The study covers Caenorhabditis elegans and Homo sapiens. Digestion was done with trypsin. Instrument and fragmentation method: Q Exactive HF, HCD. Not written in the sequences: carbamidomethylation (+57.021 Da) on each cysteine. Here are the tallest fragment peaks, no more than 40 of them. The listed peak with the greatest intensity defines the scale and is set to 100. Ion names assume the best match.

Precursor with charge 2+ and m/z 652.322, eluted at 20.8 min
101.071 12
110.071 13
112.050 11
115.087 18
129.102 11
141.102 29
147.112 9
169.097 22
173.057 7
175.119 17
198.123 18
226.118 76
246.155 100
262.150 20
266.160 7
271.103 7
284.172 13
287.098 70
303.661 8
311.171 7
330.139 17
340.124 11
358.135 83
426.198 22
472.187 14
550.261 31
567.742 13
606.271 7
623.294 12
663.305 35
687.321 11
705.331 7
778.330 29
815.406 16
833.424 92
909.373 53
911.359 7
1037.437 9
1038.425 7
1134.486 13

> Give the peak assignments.
147.112: y_1 +K; 284.172: y_2 +H; 623.294: y_5 +SHD; 833.424: y_7 +PL; 173.057: b_2 +DG; 287.098: b_3 +N; 358.135: b_4 +A; 129.102: y_1-H2O; 266.160: y_2-H2O; 815.406: y_7-H2O; 340.124: b_4-H2O; 550.261: b_6-H2O; 330.139: a_4; 687.321: internal PLSHDH; 110.071: imm H

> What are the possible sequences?
DGNAIPLSHDHK (99%)